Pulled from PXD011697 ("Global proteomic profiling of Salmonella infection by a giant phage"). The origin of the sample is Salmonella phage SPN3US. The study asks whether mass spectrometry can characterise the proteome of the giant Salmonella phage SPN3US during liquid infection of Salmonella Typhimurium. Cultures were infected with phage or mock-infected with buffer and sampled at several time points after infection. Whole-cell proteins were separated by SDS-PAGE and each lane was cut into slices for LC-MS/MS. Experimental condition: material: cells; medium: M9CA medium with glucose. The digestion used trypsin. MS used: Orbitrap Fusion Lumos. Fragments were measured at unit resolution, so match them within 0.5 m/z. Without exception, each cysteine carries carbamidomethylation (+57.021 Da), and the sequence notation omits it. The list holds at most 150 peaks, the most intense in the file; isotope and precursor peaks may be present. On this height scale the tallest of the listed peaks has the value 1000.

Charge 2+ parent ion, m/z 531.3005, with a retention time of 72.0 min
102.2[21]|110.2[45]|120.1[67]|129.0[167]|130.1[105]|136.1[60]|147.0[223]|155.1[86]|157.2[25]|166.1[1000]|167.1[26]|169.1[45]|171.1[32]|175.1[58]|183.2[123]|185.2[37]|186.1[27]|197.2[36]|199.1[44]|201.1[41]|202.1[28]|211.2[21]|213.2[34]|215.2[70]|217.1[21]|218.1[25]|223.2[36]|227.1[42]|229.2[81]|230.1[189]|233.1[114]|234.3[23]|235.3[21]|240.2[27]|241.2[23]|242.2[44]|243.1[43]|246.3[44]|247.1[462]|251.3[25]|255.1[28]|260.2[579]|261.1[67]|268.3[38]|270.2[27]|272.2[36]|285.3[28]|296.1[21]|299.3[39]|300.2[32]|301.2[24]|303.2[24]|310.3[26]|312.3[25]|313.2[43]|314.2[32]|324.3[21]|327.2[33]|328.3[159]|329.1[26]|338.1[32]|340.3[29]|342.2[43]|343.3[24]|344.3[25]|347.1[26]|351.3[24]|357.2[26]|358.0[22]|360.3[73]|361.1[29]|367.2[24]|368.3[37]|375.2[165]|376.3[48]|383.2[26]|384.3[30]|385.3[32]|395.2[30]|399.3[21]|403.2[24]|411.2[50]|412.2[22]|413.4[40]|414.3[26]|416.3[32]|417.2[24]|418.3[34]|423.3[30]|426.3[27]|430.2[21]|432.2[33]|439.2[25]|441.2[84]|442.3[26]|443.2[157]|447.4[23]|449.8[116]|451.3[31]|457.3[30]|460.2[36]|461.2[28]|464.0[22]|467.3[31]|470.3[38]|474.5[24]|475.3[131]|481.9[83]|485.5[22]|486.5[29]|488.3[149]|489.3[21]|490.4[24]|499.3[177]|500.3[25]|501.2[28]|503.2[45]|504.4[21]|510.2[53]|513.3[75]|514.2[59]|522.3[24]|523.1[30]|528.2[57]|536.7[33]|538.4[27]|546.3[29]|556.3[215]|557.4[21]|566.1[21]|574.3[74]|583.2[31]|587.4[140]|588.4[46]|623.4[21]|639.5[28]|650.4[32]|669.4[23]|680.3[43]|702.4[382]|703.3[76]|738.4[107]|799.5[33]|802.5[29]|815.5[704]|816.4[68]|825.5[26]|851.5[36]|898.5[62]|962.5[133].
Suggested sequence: VM(ox)IDVIDIK
Confidence: 99%
Could also be: none close
Formula: C47H84N10O15S
Precursor error: +2.5 ppm
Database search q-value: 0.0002
Stretches of unproven order: none
Fragment ions:
- y1-H2O, 129.0
- y1, 147.0
- b2-H2O, 229.2
- b2-NH3, 230.1
- b2, 247.1
- y2, 260.2
- b3-H2O, 342.2
- y3, 375.2
- y3 isotope, 376.3
- y4-H2O, 470.3
- b4, 475.3
- y8^2+, 481.9
- y4, 488.3
- y4 isotope, 489.3
- b5-H2O, 556.3
- b5-H2O isotope, 557.4
- b5, 574.3
- y5, 587.4
- y5 isotope, 588.4
- b6-H2O, 669.4
- y6, 702.4
- y6 isotope, 703.3
- y7, 815.5
- y7 isotope, 816.4
- y8, 962.5